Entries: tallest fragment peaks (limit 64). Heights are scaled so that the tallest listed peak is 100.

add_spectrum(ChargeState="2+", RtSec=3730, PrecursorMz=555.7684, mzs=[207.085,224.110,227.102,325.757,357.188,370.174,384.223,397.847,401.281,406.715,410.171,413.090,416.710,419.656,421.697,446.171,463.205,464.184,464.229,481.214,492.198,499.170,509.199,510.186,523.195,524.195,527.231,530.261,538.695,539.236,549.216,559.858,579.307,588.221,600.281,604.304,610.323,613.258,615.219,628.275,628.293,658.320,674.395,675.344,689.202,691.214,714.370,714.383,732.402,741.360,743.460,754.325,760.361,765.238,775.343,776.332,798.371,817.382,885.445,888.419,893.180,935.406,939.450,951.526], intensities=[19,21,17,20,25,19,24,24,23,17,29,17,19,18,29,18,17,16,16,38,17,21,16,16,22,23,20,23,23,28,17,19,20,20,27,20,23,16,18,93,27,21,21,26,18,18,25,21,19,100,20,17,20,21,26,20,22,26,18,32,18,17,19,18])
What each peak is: 370.17 [y(3)], 410.17 [b(4)], 463.21 [b(5)-H2O], 464.18 [b(5)-NH3], 464.23 [b(9)-H2O++], 481.21 [b(5)], 600.28 [a(6)], 628.29 [b(6)], 741.36 [b(7)], 888.42 [b(8)]
Candidates:
#1 ANHSAFLFGF: 98%
PTMs: none
Monoisotopic mass: 1109.5294 Da
Mass error: -6.5 ppm
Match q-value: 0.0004
Measured neutral mass: 1109.522 Da
Specificity: one end was not made by the enzyme
Stretches of unproven order: A1-S4, G9-F10

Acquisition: Conditions of this sample: organism: Macaca fascicularis; material: sperm. Proteins were cut into peptides with trypsin. What were the spectra measured on? timsTOF Pro.